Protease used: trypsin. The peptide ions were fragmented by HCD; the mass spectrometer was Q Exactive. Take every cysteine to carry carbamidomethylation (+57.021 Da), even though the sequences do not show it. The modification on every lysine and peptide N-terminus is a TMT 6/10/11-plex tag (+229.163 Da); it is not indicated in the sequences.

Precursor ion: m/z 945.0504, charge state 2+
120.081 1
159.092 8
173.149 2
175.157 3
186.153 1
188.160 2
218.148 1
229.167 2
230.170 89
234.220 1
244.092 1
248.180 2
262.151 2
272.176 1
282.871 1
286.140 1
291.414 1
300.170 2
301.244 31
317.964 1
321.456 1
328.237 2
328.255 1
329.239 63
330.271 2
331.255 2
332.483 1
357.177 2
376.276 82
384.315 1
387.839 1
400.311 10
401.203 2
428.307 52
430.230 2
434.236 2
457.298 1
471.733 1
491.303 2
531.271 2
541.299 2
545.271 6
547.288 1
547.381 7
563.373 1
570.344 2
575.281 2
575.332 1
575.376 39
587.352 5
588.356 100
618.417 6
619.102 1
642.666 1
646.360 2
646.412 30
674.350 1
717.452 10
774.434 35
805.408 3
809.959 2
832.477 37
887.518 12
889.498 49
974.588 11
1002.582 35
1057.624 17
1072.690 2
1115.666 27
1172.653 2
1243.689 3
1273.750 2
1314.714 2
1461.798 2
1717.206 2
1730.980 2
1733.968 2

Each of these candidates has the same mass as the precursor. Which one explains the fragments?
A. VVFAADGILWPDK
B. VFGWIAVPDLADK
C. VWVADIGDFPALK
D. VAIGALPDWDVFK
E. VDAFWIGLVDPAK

A fits best.

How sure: 99%
Identified fragments:
| m/z | ion |
|---|---|
| 120.08 | Imm-F |
| 159.09 | Imm-W |
| 230.17 | whole tag |
| 244.09 | int. ADG |
| 272.18 | int. LW-28 |
| 286.14 | int. DGI |
| 300.17 | int. LW |
| 301.24 | a1 |
| 329.24 | b1 |
| 357.18 | int. ADGI |
| 376.28 | y1 |
| 400.31 | a2 |
| 428.31 | b2 |
| 491.30 | y2 |
| 547.38 | a3 |
| 570.34 | y3-18 |
| 575.38 | b3 |
| 588.36 | y3 |
| 618.42 | a4 |
| 646.41 | b4 |
| 717.45 | b5 |
| 774.43 | y4 |
| 832.48 | b6 |
| 887.52 | y5 |
| 889.50 | b7 |
| 974.59 | a8 |
| 1002.58 | b8 |
| 1057.62 | y7 |
| 1115.67 | b9 |
| 1172.65 | y8 |
| 1243.69 | y9 |
| 1314.71 | y10 |
| 1461.80 | y11 |